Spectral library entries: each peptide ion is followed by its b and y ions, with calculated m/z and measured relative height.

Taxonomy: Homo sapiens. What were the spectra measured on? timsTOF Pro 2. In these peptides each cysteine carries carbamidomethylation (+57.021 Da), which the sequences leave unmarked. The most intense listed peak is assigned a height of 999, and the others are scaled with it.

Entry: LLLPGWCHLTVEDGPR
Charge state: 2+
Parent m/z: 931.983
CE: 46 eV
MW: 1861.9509
          ProductMz  relative abundance                 ion
            340.259                 999                  b3
            773.379                 904                  y7
            227.175                 890                  b2
            573.263                 890                  y5
            680.413                 795                  b6
            329.193                 788                  y3
            672.331                 734                  y6
           1023.522                 639                  y9
            886.463                 462                  y8
            840.444                 374                  b7
           1523.706                  61                 y13

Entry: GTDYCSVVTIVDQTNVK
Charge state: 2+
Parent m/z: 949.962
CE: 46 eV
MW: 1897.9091
          ProductMz  relative abundance                 ion
            704.357                 999                  y6
            597.197                 683                  b5
            882.366                 549                  b8
           1195.566                 399                 b11
            916.510                 393                  y8
           1116.626                 368                 y10
           1017.557                 362                  y9
            684.229                 357                  b6
            360.224                 352                  y3
            803.426                 352                  y7
            783.298                 300                  b7
           1215.694                 280                 y11
           1302.726                 212                 y12
            589.330                 207                  y5

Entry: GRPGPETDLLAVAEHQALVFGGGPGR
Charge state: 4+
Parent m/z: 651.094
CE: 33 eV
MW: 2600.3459
          ProductMz  relative abundance                 ion
            928.487                 999               b18^2
            500.258                 732                  y6
            647.326                 586                  y7
            405.691                 494                b8^2
            698.360                 426               y14^2
            772.397                 405               b15^2
            836.426                 395               b16^2
            443.236                 366                  y5
            839.955                 363               y17^2
            462.233                 324                b9^2
            871.945                 324               b17^2
            783.413                 277               y16^2
           1036.542                 272                 b10
           1108.577                 267               b22^2
           1277.685                 248                 b13
            695.347                 246                  b7
            810.374                 238                  b8
            594.299                 235                  b6
           1058.574                 230                 y11
           1406.727                 222                 b14
            368.204                 220                  b4
            923.458                 204                  b9
            518.775                 199               b10^2
            747.894                 194               y15^2
            930.516                 194                 y10
            329.193                 178                  y3
            746.394                 178                  y8
           1107.579                 125                 b11
            554.293                 107               b11^2
            311.183                 102                  b3